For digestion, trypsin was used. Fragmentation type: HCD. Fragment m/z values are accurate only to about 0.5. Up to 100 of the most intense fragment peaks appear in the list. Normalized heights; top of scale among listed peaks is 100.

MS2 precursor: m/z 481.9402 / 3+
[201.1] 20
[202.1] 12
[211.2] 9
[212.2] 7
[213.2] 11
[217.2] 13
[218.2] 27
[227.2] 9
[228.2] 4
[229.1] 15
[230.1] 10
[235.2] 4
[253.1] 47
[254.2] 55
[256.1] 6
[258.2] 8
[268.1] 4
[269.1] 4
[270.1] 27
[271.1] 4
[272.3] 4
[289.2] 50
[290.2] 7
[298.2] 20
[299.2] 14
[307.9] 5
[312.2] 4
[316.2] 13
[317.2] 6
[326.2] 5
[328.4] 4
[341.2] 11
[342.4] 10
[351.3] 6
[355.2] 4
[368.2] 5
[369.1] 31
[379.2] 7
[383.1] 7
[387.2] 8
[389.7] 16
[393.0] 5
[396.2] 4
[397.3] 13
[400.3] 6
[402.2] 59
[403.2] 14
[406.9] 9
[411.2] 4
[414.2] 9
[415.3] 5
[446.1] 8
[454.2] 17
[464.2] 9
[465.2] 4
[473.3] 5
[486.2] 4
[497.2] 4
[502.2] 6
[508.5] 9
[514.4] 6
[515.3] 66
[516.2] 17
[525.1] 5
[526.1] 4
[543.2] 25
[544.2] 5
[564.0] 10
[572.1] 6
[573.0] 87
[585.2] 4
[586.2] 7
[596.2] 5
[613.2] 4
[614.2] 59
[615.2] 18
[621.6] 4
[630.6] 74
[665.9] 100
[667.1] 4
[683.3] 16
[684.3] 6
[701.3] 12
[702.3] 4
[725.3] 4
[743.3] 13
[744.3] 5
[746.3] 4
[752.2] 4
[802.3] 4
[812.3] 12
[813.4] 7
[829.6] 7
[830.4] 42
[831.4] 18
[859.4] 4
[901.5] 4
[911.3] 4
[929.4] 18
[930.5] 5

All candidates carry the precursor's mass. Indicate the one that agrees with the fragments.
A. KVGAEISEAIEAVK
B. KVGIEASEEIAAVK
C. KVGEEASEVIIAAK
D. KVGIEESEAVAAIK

It is C, KVGEEASEVIIAAK. Matched b and y ions per candidate: 7 for A, 6 for B, 20 for C and 8 for D.

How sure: 0.99
Labelled peaks: 201.1 (y2-NH3) | 211.2 (b2-NH3) | 218.2 (y2) | 258.2 (y5 2+) | 289.2 (y3) | 402.2 (y4) | 403.2 (y4 13C) | 406.9 (b8-H2O 2+ or y8-H2O 2+) | 414.2 (b4) | 515.3 (y5) | 516.2 (y5 13C) | 543.2 (b5) | 544.2 (b5 13C) | 683.3 (b7-H2O) | 684.3 (b7-H2O 13C) | 701.3 (b7) | 702.3 (b7 13C) | 743.3 (y7) | 744.3 (y7 13C) | 830.4 (y8 or b8) | 901.5 (y9) | 929.4 (b9) | 930.5 (b9 13C)